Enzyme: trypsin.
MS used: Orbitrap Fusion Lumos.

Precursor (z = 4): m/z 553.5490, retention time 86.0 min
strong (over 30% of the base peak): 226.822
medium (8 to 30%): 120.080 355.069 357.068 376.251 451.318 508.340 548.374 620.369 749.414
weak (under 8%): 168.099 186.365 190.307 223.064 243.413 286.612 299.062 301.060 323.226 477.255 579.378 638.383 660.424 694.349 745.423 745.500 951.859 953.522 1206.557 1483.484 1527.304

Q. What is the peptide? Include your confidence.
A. (tmtpro)-APFEFGLGMTYNAGK(tmtpro)
Certainty: 99%

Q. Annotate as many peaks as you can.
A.
y1+	451.318
y2+	508.340
y3+	579.378
b1+	376.251
b3+	620.369
b4+	749.414
F immonium	120.080

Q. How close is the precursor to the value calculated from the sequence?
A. theoretical_mz=553.5496; error=-1.0 ppm.